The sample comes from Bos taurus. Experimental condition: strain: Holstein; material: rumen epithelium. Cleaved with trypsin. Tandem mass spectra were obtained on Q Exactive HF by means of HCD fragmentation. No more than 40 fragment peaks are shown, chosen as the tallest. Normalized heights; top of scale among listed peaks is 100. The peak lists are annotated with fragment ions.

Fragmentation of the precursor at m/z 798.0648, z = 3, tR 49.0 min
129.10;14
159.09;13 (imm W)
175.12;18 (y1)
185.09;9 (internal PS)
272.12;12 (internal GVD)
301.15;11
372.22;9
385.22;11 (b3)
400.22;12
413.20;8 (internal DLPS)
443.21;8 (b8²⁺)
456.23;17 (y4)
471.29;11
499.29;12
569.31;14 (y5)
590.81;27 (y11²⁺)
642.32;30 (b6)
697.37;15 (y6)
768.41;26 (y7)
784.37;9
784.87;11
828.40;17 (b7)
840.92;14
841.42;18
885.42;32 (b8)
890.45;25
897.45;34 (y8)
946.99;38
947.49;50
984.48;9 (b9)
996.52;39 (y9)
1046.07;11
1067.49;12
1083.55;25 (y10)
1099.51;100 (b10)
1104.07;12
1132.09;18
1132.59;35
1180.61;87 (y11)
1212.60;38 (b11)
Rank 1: RLDGAEWGVDLPSVEAQLGSHR (prob. 90%)
Modified residues: none | Bond coverage: 15 of 21 | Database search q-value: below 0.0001 | From protein: Plectin (PLEC, A0A3Q1MRS3) | Residues: 676-697
Another precursor seems to contribute: KGDVVIVLTGWRPGSGFTNTMR/3 at m/z 797.76, with b3 301.15, b4 400.22, b5 499.29, y10 1067.49